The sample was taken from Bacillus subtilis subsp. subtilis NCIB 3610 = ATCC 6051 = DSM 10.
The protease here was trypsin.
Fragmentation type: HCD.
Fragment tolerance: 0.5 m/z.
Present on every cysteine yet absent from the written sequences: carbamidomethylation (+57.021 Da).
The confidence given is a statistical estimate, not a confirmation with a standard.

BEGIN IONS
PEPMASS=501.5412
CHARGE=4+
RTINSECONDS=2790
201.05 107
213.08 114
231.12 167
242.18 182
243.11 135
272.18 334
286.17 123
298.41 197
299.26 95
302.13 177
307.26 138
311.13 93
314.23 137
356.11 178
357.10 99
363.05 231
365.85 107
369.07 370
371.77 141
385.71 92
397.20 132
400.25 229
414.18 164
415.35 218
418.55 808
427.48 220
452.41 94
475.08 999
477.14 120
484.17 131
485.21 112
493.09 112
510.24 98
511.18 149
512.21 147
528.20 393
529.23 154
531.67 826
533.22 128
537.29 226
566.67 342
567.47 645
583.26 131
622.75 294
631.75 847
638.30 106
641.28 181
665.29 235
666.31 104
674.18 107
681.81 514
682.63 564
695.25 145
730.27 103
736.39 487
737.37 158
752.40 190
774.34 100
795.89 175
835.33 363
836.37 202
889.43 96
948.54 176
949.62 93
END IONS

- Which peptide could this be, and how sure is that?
  TALQNITEALIVAQHKPR
Est. probability: 99%

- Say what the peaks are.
  m/z 631.75: y11^2
m/z 531.67: y9^2
m/z 681.81: y12^2
m/z 736.39: y6
m/z 528.20: b5 or b10^2
m/z 835.33: y7
m/z 566.67: y10^2
m/z 272.18: y2
m/z 665.29: y5
m/z 400.25: y3
m/z 537.29: y4
m/z 836.37: y7 iso1
m/z 641.28: b6
m/z 948.54: y8
m/z 795.89: y14^2
m/z 414.18: b4
m/z 737.37: y6 iso1
m/z 511.18: b5-NH3
m/z 397.20: b4-NH3
m/z 286.17: b3
m/z 666.31: y5 iso1
m/z 510.24: b5-H2O
m/z 949.62: y8 iso1

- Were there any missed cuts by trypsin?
  Count: 0.

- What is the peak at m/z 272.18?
  The ion y2 gives the peak at m/z 272.18; it corresponds to the last 2 residues (PR), charge 1+.

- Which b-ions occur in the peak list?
  b3, b4 and b6.

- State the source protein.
  Probable amino-acid import ATP-binding protein YxeO (yxeO, P54954), residues 96 to 113.